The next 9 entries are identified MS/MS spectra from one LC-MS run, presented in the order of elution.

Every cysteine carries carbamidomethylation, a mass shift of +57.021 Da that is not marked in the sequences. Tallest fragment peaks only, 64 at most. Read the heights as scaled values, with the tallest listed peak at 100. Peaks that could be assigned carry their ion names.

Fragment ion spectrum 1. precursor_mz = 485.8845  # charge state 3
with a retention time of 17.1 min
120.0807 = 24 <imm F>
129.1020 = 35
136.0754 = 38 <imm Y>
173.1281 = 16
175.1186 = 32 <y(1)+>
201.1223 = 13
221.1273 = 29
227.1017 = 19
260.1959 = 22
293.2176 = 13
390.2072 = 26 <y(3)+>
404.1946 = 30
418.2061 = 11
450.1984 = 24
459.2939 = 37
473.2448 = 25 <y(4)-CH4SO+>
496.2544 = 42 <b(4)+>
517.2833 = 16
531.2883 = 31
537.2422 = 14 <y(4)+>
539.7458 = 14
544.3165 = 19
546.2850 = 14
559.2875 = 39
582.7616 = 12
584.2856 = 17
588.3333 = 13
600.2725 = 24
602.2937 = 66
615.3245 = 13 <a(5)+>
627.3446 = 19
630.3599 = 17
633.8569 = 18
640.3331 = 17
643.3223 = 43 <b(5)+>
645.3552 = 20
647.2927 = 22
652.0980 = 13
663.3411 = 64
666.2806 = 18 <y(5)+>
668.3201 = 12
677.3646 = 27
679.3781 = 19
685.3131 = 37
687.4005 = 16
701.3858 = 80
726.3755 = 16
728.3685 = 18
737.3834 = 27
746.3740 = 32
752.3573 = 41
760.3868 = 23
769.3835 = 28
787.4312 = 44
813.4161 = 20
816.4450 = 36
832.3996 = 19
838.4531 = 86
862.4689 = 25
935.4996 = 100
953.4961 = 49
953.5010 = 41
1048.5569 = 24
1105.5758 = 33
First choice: KGFYFM[+15.9949]EM[+15.9949]NTR (confidence 90%)
Modified residues: oxidation on M6 and oxidation on M8; Formula: C64H94N16O19S2; Theoretical neutral mass: 1454.6323 Da; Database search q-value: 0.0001; Organism: Chlamydomonas reinhardtii
Probably co-isolated: YSQAAGPSLIHEVEPSKK/4 at m/z 486.01, with b(4)+ 450.1984, y(4)+ 459.2939, y(5)+ 588.3333, y(6)+ 687.4005, y(7)+ 816.4450, y(8)+ 953.5010

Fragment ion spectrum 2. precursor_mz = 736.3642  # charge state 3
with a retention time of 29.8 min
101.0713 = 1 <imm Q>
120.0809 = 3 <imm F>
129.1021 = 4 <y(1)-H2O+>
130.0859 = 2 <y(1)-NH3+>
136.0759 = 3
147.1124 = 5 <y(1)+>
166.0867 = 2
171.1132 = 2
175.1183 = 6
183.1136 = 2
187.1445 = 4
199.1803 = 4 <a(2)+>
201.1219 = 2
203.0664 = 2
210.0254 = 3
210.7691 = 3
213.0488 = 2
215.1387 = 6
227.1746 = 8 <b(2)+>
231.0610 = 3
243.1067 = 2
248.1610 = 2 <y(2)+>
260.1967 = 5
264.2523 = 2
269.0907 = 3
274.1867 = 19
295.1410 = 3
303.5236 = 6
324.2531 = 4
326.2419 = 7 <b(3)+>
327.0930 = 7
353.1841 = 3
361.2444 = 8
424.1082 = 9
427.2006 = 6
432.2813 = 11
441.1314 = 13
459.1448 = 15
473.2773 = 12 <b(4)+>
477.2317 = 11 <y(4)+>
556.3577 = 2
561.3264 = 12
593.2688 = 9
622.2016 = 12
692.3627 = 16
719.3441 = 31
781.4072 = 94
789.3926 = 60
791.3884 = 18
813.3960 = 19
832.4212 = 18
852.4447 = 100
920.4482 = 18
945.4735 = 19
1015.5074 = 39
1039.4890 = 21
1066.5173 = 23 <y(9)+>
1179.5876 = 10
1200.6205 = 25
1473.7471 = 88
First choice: ILVM[+15.9949]PSNQQNFNNTLDNTK (confidence 90%)
Modified residues: oxidation on M4; Formula: C93H151N27O33S; Theoretical neutral mass: 2206.0688 Da; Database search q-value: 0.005

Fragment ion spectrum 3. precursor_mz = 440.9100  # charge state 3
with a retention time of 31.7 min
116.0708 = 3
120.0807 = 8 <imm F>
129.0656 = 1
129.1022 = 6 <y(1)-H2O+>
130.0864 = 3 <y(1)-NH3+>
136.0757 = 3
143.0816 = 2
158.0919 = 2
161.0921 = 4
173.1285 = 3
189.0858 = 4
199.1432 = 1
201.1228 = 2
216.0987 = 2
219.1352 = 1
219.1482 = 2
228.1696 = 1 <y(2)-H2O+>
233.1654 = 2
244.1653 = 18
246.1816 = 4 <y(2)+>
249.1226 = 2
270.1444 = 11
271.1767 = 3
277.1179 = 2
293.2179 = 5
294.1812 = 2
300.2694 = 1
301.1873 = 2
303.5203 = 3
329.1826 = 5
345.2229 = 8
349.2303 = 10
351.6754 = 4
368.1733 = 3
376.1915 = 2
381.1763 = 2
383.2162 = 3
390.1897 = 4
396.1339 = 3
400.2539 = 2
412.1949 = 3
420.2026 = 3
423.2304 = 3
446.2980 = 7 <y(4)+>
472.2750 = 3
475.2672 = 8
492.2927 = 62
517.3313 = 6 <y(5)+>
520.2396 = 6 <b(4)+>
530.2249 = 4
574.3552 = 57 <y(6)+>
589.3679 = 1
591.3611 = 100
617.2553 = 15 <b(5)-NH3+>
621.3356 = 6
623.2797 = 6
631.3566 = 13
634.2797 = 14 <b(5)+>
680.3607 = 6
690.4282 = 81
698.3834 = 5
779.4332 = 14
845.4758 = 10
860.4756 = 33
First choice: DKFENIGASLVK (confidence 99%)
Modified residues: none; Formula: C59H97N15O19; Theoretical neutral mass: 1319.7085 Da; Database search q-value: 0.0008; Organism: Chlamydomonas reinhardtii
Probably co-isolated: STVVFGLR/2 at m/z 439.76, with b(2)+ 189.0858, y(3)+ 345.2229, y(4)+ 492.2927, y(5)+ 591.3611, y(6)+ 690.4282

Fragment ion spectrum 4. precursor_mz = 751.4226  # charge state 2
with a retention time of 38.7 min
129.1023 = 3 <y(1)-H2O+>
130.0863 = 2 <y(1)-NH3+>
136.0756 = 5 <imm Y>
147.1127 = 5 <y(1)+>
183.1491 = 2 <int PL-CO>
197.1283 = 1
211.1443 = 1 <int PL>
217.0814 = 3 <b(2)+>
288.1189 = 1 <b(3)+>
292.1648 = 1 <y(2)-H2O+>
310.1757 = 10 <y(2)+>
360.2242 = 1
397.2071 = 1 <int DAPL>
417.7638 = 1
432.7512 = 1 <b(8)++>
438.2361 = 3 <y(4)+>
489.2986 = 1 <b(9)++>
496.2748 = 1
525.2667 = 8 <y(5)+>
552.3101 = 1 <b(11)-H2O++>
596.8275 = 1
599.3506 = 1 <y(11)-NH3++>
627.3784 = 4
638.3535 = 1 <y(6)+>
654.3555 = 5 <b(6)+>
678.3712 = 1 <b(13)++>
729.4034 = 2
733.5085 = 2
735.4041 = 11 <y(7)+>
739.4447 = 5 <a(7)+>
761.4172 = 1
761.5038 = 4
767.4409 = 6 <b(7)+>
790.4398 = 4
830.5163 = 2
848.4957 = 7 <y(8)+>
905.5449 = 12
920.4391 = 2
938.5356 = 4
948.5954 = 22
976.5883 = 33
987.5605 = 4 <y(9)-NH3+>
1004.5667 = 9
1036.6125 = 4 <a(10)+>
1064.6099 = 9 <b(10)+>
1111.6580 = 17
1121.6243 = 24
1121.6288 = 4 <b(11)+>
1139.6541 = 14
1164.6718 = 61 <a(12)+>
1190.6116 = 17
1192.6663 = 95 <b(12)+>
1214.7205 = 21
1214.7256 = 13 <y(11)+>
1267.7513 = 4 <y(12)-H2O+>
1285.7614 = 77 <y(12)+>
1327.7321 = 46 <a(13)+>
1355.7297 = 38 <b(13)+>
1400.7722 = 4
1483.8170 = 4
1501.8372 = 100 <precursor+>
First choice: TDAPLRLPISGAYK (confidence 99%)
Modified residues: none; Formula: C68H112N18O20; Theoretical neutral mass: 1500.8300 Da; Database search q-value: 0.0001

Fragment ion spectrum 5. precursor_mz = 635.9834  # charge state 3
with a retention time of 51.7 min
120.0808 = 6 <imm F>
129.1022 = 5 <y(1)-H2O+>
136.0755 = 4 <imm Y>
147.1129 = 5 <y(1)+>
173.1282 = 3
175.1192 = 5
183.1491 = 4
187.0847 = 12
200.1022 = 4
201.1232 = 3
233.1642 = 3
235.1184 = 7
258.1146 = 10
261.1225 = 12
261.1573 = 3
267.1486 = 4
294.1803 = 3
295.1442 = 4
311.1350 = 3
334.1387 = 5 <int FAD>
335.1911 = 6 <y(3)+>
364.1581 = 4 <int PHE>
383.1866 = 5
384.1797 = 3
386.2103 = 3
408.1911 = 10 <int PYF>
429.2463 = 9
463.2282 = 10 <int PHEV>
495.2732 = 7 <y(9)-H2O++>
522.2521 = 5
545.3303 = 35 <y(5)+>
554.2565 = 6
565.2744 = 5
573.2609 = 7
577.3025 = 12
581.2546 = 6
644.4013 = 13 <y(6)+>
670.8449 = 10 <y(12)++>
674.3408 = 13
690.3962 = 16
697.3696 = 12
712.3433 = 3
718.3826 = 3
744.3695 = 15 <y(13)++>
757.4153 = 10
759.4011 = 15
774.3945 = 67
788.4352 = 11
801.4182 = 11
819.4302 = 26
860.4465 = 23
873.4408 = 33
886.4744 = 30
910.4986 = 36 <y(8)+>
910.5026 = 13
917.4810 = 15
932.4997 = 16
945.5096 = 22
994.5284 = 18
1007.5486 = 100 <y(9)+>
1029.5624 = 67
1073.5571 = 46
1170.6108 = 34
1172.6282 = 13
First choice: ASPYFFADPHEVPLSTK (confidence 99%)
Modified residues: none; Formula: C90H128N20O26; Theoretical neutral mass: 1904.9309 Da; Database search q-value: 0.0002; Organism: Chlamydomonas reinhardtii

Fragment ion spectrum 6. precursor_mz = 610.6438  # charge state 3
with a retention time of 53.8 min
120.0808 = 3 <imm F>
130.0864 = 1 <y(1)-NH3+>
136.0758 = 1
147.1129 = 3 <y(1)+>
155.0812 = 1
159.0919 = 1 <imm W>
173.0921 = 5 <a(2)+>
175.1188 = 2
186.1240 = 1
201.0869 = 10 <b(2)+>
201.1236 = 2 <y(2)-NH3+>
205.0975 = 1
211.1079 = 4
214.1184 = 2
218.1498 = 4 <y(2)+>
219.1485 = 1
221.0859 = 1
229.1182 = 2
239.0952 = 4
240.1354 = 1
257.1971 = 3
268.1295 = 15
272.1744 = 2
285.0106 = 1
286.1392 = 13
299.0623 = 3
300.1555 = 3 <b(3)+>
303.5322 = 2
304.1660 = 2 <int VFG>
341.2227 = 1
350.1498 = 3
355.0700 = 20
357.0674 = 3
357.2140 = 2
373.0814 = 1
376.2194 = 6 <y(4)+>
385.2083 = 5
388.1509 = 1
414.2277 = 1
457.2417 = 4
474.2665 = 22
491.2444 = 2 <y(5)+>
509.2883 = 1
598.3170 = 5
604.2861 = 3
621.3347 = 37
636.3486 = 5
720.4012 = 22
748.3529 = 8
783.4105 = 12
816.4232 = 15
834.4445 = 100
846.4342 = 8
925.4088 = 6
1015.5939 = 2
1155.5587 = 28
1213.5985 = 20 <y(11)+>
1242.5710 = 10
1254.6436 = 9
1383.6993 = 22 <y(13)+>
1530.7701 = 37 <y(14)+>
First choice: AEVFGIPRPDWADSAAK (confidence 99%)
Modified residues: none; Formula: C83H124N22O25; Theoretical neutral mass: 1828.9108 Da; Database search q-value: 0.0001; Organism: Chlamydomonas reinhardtii

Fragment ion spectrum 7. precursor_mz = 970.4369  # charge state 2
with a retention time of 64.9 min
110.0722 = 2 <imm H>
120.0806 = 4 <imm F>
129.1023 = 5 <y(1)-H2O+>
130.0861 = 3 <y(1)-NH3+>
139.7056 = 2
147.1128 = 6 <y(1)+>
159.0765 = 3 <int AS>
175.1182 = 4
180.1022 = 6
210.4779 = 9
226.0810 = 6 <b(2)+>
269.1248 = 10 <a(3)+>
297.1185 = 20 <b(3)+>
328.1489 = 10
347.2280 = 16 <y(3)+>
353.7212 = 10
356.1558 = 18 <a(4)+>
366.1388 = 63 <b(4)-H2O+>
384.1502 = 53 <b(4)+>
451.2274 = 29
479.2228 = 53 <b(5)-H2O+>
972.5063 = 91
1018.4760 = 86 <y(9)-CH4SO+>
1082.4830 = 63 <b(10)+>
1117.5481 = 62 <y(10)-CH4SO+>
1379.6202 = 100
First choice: [-17.0265]-QNASLFDVSHM[+15.9949]CGFSLK (confidence 90%)
Modified residues: cyclisation to pyroglutamate on the N-terminus and oxidation on M11; Formula: C84H126N22O27S2; Theoretical neutral mass: 1938.8604 Da; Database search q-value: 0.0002; Organism: Chlamydomonas reinhardtii

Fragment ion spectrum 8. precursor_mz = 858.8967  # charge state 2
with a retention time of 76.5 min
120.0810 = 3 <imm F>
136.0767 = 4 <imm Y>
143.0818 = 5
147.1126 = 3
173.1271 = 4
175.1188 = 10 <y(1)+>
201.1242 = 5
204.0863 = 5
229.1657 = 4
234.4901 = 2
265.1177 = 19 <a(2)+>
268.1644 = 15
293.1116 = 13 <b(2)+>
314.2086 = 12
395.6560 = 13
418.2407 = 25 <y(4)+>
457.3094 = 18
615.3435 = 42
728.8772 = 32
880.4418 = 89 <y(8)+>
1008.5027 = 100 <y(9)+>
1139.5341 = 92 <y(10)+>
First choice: EYVDAMQSLFDATAR (confidence 90%)
Modified residues: none; Formula: C74H113N19O26S; Theoretical neutral mass: 1715.7825 Da; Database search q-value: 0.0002; Organism: Chlamydomonas reinhardtii

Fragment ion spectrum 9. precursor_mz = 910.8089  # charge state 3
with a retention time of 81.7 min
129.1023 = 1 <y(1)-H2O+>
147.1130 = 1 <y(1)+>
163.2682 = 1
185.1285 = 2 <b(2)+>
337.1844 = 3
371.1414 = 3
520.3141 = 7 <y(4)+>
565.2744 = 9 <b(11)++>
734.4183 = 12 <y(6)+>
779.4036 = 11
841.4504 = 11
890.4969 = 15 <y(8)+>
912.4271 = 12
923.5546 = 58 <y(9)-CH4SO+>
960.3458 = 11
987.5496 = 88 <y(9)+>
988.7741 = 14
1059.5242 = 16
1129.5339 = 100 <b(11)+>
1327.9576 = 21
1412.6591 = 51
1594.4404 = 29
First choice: IASGEEKELGDISTLAEPGVVDM[+15.9949]LIK (confidence 90%)
Modified residues: oxidation on M23; Formula: C118H200N28O43S; Theoretical neutral mass: 2729.4045 Da; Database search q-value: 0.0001; Organism: Chlamydomonas reinhardtii

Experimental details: Sample: Chlamydomonas reinhardtii. Cells disrupted with glass beads; membrane-enriched pellet solubilized in SDS/Laemmli, stacked in NuPAGE gel, in-gel trypsin digestion; nanoLC-MS/MS on a C18 column with 120-min gradient, Q Exactive HF, label-free. Experimental condition: material: cells, membrane-enriched pellet; treatment: control (UV-B blocked); time: 16 h; medium: High Salt Medium. The protein sample was treated with trypsin for digestion. Data were collected on Q Exactive HF.